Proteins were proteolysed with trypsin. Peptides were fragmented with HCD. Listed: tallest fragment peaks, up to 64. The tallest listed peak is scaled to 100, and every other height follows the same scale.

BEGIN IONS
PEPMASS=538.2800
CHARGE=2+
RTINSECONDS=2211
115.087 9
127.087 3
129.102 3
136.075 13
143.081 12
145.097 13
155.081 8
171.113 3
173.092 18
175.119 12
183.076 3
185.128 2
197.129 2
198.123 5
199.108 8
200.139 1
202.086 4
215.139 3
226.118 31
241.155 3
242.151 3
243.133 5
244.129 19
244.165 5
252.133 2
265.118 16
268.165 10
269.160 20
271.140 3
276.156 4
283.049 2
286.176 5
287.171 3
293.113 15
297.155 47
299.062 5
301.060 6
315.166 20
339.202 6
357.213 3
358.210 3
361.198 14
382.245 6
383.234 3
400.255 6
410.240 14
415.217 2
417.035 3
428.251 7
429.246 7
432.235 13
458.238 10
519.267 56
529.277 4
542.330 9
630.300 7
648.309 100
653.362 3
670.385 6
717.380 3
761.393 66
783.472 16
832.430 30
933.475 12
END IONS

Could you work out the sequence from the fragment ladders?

Neutral mass 1074.545 Da (precursor m/z 538.2800, 2+).

The y series goes from the C-terminus, and its starting value is water plus a proton (19.018):
y1 175.119: +156.101 = R
y2 361.198: +186.079 = W
y3 432.235: +71.037 = A
y4 519.267: +87.032 = S
y5 648.309: +129.042 = possibly E
y6 761.393: +113.084 = L/I
y7 832.430: +71.037 = A
y8 933.475: +101.045 = T
MH+ minus the last y ion: 142.08 = possibly A + A

b ladder, starting at 1.007 for a proton, read from the N-terminus:
b2 143.081: +142.074 = possibly A + A
b3 244.129: +101.048 = T
b4 315.166: +71.037 = A
b5 428.251: +113.085 = L/I

The steps fix [gap 142.074]TAL[gap 129.042]SAWR, where a mass stands for residues that they leave open. Leu and Ile weigh the same, so both are written L.

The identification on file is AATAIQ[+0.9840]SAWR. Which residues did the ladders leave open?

142.074: AA, 142.074 by calculation
129.042: Q[+0.9840], 129.043 by calculation
Peptide mass: 1074.546 Da (calculated).

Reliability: 0.99
Assigned peaks: 115.087 a(2); 143.081 b(2); 145.097 int AT-CO; 155.081 int AT-H2O; 173.092 int AT; 175.119 y(1); 185.128 int AI; 215.139 int IQ[+0.9840]-CO; 226.118 b(3)-H2O; 243.133 int IQ[+0.9840]; 244.129 b(3); 268.165 int TAI-H2O; 286.176 int TAI; 287.171 a(4); 297.155 b(4)-H2O; 315.166 b(4); 357.213 int ATAI; 361.198 y(2); 400.255 a(5); 410.240 b(5)-H2O; 415.217 int TAIQ[+0.9840]; 428.251 b(5); 432.235 y(3); 458.238 y(8)-H2O^2; 519.267 y(4); 529.277 prec-H2O^2; 630.300 y(5)-H2O; 648.309 y(5); 761.393 y(6); 832.430 y(7); 933.475 y(8)